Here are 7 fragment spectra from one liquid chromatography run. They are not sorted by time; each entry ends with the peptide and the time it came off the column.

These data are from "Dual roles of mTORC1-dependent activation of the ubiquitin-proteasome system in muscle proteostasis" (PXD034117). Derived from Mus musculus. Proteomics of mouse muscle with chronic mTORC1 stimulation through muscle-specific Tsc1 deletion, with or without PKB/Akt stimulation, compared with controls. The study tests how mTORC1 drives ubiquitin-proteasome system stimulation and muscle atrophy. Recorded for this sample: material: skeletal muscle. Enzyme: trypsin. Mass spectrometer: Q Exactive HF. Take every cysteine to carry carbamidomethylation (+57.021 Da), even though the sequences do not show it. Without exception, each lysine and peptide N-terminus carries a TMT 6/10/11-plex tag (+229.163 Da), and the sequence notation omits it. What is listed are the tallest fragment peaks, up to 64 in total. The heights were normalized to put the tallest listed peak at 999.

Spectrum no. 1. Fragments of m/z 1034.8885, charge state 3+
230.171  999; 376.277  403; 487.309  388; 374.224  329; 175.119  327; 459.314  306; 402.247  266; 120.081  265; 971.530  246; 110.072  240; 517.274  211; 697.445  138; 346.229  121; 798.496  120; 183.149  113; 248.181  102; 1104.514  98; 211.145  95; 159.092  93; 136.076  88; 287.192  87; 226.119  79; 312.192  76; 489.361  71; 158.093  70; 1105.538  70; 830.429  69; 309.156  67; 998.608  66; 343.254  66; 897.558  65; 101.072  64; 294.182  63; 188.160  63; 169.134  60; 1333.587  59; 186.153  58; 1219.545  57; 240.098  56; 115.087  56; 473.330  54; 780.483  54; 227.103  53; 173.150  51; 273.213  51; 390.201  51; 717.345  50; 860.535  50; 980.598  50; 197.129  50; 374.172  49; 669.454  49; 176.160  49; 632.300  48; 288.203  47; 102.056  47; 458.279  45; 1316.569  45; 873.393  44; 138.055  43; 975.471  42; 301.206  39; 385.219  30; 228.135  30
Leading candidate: GSLPITVTWLKDNDEITEDDNIR
Est. probability: 99%
Fragment annotation:
| m/z | ion |
|---|---|
| 175.12 | y1 |
| 288.20 | y2 |
| 402.25 | y3 |
| 517.27 | y4 |
| 632.30 | y5 |
| 975.47 | y8 |
| 1104.51 | y9 |
| 1219.55 | y10 |
| 1333.59 | y11 |
| 287.19 | b1 |
| 374.22 | b2 |
| 487.31 | b3 |
| 697.45 | b5 |
| 798.50 | b6 |
| 897.56 | b7 |
| 998.61 | b8 |
| 158.09 | y1-NH3 |
| 385.22 | y3-NH3 |
| 1316.57 | y11-NH3 |
| 780.48 | b6-H2O |
| 980.60 | b8-H2O |
| 346.23 | a2 |
| 459.31 | a3 |
| 669.45 | a5 |
| 183.15 | internal-LP-CO |
| 211.15 | internal-LP |
| 228.14 | internal-NI |
| 294.18 | internal-PIT-H2O |
| 312.19 | internal-PIT |
| 102.06 | immonium E |
| 159.09 | immonium W |
| 230.17 | intact tag |
RT (min): 82.9

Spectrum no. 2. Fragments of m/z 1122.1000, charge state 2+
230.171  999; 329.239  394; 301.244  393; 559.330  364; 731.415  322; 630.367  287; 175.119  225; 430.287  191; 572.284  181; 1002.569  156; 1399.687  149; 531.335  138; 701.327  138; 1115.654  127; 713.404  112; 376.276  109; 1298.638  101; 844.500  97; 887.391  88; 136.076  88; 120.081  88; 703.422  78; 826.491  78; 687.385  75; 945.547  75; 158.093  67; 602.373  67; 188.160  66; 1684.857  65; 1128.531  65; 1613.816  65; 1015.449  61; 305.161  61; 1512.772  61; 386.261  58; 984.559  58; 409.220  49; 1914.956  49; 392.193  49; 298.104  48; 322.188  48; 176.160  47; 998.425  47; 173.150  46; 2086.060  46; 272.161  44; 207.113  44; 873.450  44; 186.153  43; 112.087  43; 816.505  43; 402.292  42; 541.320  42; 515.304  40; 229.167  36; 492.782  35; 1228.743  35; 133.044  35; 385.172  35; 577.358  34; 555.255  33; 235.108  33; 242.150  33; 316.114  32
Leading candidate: VTEATITGLIQGEEYSFR
Est. probability: 99%
Fragment annotation:
| m/z | ion |
|---|---|
| 175.12 | y1 |
| 322.19 | y2 |
| 409.22 | y3 |
| 572.28 | y4 |
| 701.33 | y5 |
| 887.39 | y7 |
| 1015.45 | y8 |
| 1128.53 | y9 |
| 1298.64 | y11 |
| 1399.69 | y12 |
| 1512.77 | y13 |
| 1613.82 | y14 |
| 1684.86 | y15 |
| 1914.96 | y17 |
| 329.24 | b1 |
| 430.29 | b2 |
| 559.33 | b3 |
| 630.37 | b4 |
| 731.42 | b5 |
| 844.50 | b6 |
| 945.55 | b7 |
| 1002.57 | b8 |
| 1115.65 | b9 |
| 1228.74 | b10 |
| 158.09 | y1-NH3 |
| 305.16 | y2-NH3 |
| 392.19 | y3-NH3 |
| 555.26 | y4-NH3 |
| 998.43 | y8-NH3 |
| 541.32 | b3-H2O |
| 713.40 | b5-H2O |
| 826.49 | b6-H2O |
| 984.56 | b8-H2O |
| 301.24 | a1 |
| 402.29 | a2 |
| 531.34 | a3 |
| 602.37 | a4 |
| 703.42 | a5 |
| 816.51 | a6 |
| 207.11 | internal-SF-CO |
| 235.11 | internal-SF |
| 242.15 | internal-IQ |
| 272.16 | internal-ITG |
| 298.10 | internal-GEE-H2O |
| 316.11 | internal-GEE |
| 112.09 | immonium R-NH3 |
| 120.08 | immonium F |
| 136.08 | immonium Y |
| 230.17 | intact tag |
RT (min): 85.5

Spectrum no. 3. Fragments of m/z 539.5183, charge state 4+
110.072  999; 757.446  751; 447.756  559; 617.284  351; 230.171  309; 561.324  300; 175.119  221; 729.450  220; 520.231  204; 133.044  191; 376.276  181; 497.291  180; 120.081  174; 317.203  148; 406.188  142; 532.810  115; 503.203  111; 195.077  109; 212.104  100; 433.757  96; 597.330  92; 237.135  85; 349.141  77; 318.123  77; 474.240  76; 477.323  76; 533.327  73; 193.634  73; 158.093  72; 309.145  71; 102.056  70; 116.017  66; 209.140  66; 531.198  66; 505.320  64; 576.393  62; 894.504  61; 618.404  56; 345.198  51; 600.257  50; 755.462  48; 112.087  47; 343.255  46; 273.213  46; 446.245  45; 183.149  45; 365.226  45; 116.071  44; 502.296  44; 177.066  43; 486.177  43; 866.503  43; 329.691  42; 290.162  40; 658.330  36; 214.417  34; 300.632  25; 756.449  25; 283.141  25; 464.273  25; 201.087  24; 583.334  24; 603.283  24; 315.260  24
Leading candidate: SPFPVHVAEACNPNACR
Est. probability: 99%
Fragment annotation:
| m/z | ion |
|---|---|
| 175.12 | y1 |
| 406.19 | y3 |
| 520.23 | y4 |
| 617.28 | y5 |
| 309.15 | y5 2+ |
| 317.20 | b1 |
| 561.32 | b3 |
| 757.45 | b5 |
| 894.50 | b6 |
| 447.76 | b6 2+ |
| 497.29 | b7 2+ |
| 532.81 | b8 2+ |
| 597.33 | b9 2+ |
| 158.09 | y1-NH3 |
| 318.12 | y2-NH3 |
| 503.20 | y4-NH3 |
| 600.26 | y5-NH3 |
| 300.63 | y5-NH3 2+ |
| 533.33 | a3 |
| 729.45 | a5 |
| 201.09 | internal-AE |
| 209.14 | internal-VH-CO |
| 212.10 | internal-NP |
| 237.14 | internal-VH |
| 283.14 | internal-PNA |
| 486.18 | internal-CNPN |
| 102.06 | immonium E |
| 110.07 | immonium H |
| 112.09 | immonium R-NH3 |
| 120.08 | immonium F |
| 133.04 | immonium C(cam) |
| 230.17 | intact tag |
RT (min): 46.7

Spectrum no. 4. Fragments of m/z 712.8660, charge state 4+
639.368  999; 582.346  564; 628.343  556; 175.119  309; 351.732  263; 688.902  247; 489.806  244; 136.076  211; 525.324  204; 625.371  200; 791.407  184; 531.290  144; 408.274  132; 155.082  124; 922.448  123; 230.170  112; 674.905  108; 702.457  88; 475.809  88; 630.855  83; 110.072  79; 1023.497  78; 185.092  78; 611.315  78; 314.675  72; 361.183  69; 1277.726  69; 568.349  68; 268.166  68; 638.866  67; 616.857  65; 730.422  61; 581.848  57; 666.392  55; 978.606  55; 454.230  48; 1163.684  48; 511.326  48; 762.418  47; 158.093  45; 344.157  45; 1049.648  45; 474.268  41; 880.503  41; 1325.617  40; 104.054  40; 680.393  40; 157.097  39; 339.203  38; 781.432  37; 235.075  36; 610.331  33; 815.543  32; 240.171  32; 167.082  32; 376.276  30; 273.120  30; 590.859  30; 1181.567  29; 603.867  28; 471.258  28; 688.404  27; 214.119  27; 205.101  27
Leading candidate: KDLYANNVM[Oxidation]SGGTTMYPGIADR
Est. probability: 99%
Fragment annotation:
| m/z | ion |
|---|---|
| 175.12 | y1 |
| 361.18 | y3 |
| 474.27 | y4 |
| 531.29 | y5 |
| 628.34 | y6 |
| 314.68 | y6 2+ |
| 791.41 | y7 |
| 922.45 | y8 |
| 1023.50 | y9 |
| 1181.57 | y11 |
| 1325.62 | y13 |
| 702.46 | b2 |
| 351.73 | b2 2+ |
| 815.54 | b3 |
| 408.27 | b3 2+ |
| 978.61 | b4 |
| 489.81 | b4 2+ |
| 1049.65 | b5 |
| 525.32 | b5 2+ |
| 1163.68 | b6 |
| 582.35 | b6 2+ |
| 1277.73 | b7 |
| 639.37 | b7 2+ |
| 688.90 | b8 2+ |
| 762.42 | b9 2+ |
| 158.09 | y1-NH3 |
| 273.12 | y2-NH3 |
| 344.16 | y3-NH3 |
| 610.33 | y6-H2O |
| 611.32 | y6-NH3 |
| 630.86 | b7-NH3 2+ |
| 680.39 | b8-NH3 2+ |
| 155.08 | internal-PG |
| 214.12 | internal-NV |
| 235.08 | internal-M[Oxidation]S |
| 268.17 | internal-PGI |
| 339.20 | internal-PGIA |
| 454.23 | internal-PGIAD |
| 104.05 | immonium M |
| 136.08 | immonium Y |
| 230.17 | intact tag |
RT (min): 48.0

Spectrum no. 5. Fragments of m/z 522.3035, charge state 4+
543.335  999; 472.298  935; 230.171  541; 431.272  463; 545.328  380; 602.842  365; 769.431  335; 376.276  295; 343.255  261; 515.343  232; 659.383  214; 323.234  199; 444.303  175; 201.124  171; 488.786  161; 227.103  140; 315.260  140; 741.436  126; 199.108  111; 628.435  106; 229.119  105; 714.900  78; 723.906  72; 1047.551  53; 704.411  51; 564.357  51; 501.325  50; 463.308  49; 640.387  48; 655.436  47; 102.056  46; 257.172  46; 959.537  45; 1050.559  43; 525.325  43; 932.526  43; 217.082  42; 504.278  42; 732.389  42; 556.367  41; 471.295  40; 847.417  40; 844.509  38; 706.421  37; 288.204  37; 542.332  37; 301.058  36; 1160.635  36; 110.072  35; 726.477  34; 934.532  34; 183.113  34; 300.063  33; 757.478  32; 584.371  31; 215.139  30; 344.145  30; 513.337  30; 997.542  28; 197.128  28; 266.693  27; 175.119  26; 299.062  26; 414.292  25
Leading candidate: LEAPELDLDSELRK
Est. probability: 99%
Fragment annotation:
| m/z | ion |
|---|---|
| 376.28 | y1 |
| 266.69 | y2 2+ |
| 323.23 | y3 2+ |
| 431.27 | y5 2+ |
| 488.79 | y6 2+ |
| 545.33 | y7 2+ |
| 602.84 | y8 2+ |
| 659.38 | y9 2+ |
| 723.91 | y10 2+ |
| 343.26 | b1 |
| 472.30 | b2 |
| 543.34 | b3 |
| 640.39 | b4 |
| 769.43 | b5 |
| 997.54 | b7 |
| 628.44 | y3-NH3 |
| 757.48 | y4-NH3 |
| 844.51 | y5-NH3 |
| 959.54 | y6-NH3 |
| 714.90 | y10-H2O 2+ |
| 525.33 | b3-H2O |
| 315.26 | a1 |
| 444.30 | a2 |
| 515.34 | a3 |
| 741.44 | a5 |
| 199.11 | internal-PE-CO |
| 201.12 | internal-LD-CO |
| 217.08 | internal-SE |
| 227.10 | internal-PE |
| 229.12 | internal-LD |
| 344.15 | internal-DLD |
| 102.06 | immonium E |
| 230.17 | intact tag |
RT (min): 71.0

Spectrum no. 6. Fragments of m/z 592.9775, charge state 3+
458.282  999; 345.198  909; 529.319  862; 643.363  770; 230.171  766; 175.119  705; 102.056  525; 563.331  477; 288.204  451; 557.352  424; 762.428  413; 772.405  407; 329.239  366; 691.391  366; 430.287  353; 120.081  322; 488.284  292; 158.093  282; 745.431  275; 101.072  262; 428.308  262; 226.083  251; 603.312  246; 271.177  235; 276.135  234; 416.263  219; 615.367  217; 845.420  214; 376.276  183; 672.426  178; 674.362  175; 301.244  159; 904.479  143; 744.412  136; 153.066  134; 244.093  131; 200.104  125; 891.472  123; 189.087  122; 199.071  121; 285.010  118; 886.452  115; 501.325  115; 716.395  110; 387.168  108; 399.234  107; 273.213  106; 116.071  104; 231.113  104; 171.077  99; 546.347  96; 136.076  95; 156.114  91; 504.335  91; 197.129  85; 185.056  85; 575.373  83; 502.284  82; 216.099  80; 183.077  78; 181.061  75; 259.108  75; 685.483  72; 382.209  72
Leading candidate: DIANENEAQFQIR
Est. probability: 99%
Fragment annotation:
| m/z | ion |
|---|---|
| 175.12 | y1 |
| 288.20 | y2 |
| 416.26 | y3 |
| 563.33 | y4 |
| 691.39 | y5 |
| 762.43 | y6 |
| 891.47 | y7 |
| 345.20 | b1 |
| 458.28 | b2 |
| 529.32 | b3 |
| 643.36 | b4 |
| 772.41 | b5 |
| 886.45 | b6 |
| 158.09 | y1-NH3 |
| 271.18 | y2-NH3 |
| 399.23 | y3-NH3 |
| 674.36 | y5-NH3 |
| 430.29 | a2 |
| 501.33 | a3 |
| 615.37 | a4 |
| 744.41 | a5 |
| 200.10 | internal-AQ |
| 216.10 | internal-NE-CO |
| 226.08 | internal-NE-H2O |
| 244.09 | internal-NE |
| 276.14 | internal-QF |
| 101.07 | immonium Q |
| 102.06 | immonium E |
| 120.08 | immonium F |
| 230.17 | intact tag |
RT (min): 46.7

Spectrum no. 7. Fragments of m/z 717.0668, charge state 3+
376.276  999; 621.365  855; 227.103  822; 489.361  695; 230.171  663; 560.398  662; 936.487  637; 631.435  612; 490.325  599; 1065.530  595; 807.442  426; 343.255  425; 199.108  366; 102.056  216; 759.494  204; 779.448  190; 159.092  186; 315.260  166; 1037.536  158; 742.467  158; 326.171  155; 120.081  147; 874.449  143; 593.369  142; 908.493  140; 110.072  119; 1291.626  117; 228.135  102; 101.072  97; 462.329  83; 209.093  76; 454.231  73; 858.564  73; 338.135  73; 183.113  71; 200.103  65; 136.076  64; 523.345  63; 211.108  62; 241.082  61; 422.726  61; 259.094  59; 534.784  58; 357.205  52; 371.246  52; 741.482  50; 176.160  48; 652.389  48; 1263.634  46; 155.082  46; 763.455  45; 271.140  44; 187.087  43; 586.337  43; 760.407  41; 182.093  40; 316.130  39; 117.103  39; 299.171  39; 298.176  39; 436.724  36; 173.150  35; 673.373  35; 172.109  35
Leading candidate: LFMWEEPEVQAALK
Est. probability: 99%
Fragment annotation:
| m/z | ion |
|---|---|
| 376.28 | y1 |
| 489.36 | y2 |
| 560.40 | y3 |
| 631.44 | y4 |
| 759.49 | y5 |
| 858.56 | y6 |
| 343.26 | b1 |
| 490.33 | b2 |
| 621.37 | b3 |
| 807.44 | b4 |
| 936.49 | b5 |
| 1065.53 | b6 |
| 1291.63 | b8 |
| 742.47 | y5-NH3 |
| 315.26 | a1 |
| 462.33 | a2 |
| 593.37 | a3 |
| 779.45 | a4 |
| 908.49 | a5 |
| 1037.54 | a6 |
| 1263.63 | a8 |
| 172.11 | internal-QA-CO |
| 199.11 | internal-EP-CO |
| 200.10 | internal-QA |
| 209.09 | internal-EP-H2O |
| 227.10 | internal-EP |
| 228.14 | internal-VQ |
| 241.08 | internal-EE-H2O |
| 259.09 | internal-EE |
| 271.14 | internal-QAA |
| 299.17 | internal-VQA |
| 316.13 | internal-WE |
| 326.17 | internal-PEV |
| 454.23 | internal-PEVQ |
| 101.07 | immonium Q |
| 102.06 | immonium E |
| 120.08 | immonium F |
| 159.09 | immonium W |
| 230.17 | intact tag |
Likely co-fragmented peptide: IEGGSSNVFSMFEQTQIQEFK, charge 4, m/z 716.87; its peaks: y2 523.35, b4 586.34, y3 652.39, b5 673.37, b6 760.41, b7 874.45
RT (min): 88.7